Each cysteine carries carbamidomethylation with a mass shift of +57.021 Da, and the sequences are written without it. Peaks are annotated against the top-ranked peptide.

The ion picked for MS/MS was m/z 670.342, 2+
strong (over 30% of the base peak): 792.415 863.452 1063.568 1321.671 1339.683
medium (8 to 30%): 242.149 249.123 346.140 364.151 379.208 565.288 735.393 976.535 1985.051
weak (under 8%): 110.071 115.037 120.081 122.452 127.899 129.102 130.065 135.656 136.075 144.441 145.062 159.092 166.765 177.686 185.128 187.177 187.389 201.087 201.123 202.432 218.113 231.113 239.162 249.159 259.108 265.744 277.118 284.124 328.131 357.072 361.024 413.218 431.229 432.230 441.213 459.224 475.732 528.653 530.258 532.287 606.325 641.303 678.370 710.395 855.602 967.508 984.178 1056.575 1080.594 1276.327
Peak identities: imm H 110.071 | imm F 120.081 | imm W 159.092 | y1 185.128 | internal-SL 201.123 | y2 242.149 | a2 249.123 | b2-H2O 259.108 | b2 277.118 | b3-H2O 346.140 | b3 364.151 | y3 379.208 | y8++ 432.230 | b4-H2O 459.224 | b5-H2O 530.258 | y10++ 532.287 | y4 565.288 | y5 678.370 | y6 735.393 | y7 792.415 | y8 863.452 | y9 976.535 | y10 1063.568 | prec 1339.683
Best match: EFSLAGGIWHGR(+10.01) - very strong, 99%
Mods: a heavy SILAC label on R12; Matched intensity: 74%; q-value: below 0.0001; Protein: Ataxin-2-like protein (ATXN2L, Q8WWM7); Organism: Homo sapiens; Residues the ladder does not order: E1-F2

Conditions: The biological material was derived from Homo sapiens. The sample: strain: Jurkat T cells with heavy-labelled Raji B cells; material: PD-1-OST affinity-purified complexes from cell lysate; extract: Strep-Tactin affinity purification. Proteins were cut into peptides with trypsin. Tandem mass spectra were obtained on Orbitrap Fusion Lumos. These are deconvoluted peaks, so an ion of higher charge, the precursor included, can appear at its 1+ m/z.